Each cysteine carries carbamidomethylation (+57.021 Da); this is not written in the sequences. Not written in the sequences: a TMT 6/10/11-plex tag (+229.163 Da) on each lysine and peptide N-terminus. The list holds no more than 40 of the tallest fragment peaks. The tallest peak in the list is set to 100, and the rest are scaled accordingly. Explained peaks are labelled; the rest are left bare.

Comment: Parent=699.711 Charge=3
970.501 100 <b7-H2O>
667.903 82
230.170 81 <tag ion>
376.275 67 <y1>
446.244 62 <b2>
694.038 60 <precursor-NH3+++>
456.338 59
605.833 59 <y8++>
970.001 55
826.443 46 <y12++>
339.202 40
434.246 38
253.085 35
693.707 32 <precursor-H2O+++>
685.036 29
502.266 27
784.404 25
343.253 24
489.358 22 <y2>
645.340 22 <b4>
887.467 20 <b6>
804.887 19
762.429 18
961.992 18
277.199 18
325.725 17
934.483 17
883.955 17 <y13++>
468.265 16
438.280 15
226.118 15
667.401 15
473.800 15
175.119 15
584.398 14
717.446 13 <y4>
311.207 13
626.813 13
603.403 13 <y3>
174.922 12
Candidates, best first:
- TDQAIETLEQNNIK + a sodium ion in place of a proton (+21.982 Da) (site open)	0.90
Protein: ACT domain-containing protein (DQK91_07130, A0A6P1ZK42)
Position in protein: 120-133
Observed mass: 2096.111 Da

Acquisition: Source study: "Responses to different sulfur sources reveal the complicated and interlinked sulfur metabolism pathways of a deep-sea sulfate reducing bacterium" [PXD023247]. The sample was prepared from Oceanidesulfovibrio marinus. Recorded for this sample: run type: fraction series; strain: CS1; material: cells. The proteins were cleaved with trypsin. Peptides were fragmented with HCD and the spectra were recorded on Q Exactive Plus.